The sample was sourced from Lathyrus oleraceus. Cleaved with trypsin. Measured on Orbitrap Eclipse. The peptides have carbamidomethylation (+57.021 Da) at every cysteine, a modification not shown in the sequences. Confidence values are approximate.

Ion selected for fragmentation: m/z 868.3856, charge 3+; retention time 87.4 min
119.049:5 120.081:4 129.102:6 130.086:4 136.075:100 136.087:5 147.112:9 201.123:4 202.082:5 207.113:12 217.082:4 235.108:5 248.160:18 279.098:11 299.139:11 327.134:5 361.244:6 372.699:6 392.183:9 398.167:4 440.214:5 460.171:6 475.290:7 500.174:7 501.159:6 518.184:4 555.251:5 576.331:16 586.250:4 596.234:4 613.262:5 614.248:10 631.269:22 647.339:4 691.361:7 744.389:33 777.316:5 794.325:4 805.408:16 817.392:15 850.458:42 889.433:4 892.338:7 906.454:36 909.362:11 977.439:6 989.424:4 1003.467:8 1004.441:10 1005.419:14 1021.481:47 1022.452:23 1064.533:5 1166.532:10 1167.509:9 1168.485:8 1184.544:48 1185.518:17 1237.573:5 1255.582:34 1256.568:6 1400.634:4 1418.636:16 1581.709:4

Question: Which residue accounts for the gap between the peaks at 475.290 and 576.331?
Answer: The spacing of 101.041 matches threonine (T), whose residue mass is 101.048.

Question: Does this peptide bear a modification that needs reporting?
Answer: No reportable modification.

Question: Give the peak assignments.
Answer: 147.112 -> y1 +K | 248.160 -> y2 +T | 361.244 -> y3 +I | 475.290 -> y4 +N | 576.331 -> y5 +T | 691.361 -> y6 +D | 805.408 -> y7 +N | 906.454 -> y8 +T | 1021.481 -> y9 +D | 1184.544 -> y10 +Y | 1255.582 -> y11 +A | 1418.636 -> y12 +Y | 1581.709 -> y13 +Y | 518.184 -> b5 | 631.269 -> b6 +I | 794.325 -> b7 +Y | 909.362 -> b8 +D | 1022.452 -> b9 +I | 1185.518 -> b10 +Y | 129.102 -> y1-H2O | 130.086 -> y1-NH3 | 889.433 -> y8-NH3 | 1003.467 -> y9-H2O | 1166.532 -> y10-H2O | 1237.573 -> y11-H2O | 1400.634 -> y12-H2O | 500.174 -> b5-H2O | 501.159 -> b5-NH3 | 613.262 -> b6-H2O | 614.248 -> b6-NH3 | 777.316 -> b7-NH3 | 892.338 -> b8-NH3 | 1004.441 -> b9-H2O | 1005.419 -> b9-NH3 | 1167.509 -> b10-H2O | 1168.485 -> b10-NH3 | 202.082 -> internal-SN | 207.113 -> internal-YA-CO | 217.082 -> internal-DT | 235.108 -> internal-YA | 279.098 -> internal-YD | 299.139 -> internal-YY-CO | 327.134 -> internal-YY | 392.183 -> internal-IYD | 136.075 -> imm(Y)

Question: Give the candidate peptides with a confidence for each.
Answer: {"DSNSNIYDIYYAYDTNDTNITK": 0.99}

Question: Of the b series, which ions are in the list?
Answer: b5, b6, b7, b8, b9 and b10.

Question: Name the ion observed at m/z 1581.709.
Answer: At m/z 1581.709: y13, corresponding to the last 13 residues (YYAYDTNDTNITK), charge 1+.

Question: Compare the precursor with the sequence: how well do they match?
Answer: Theory gives m/z 868.3855; the error is then +0.1 ppm.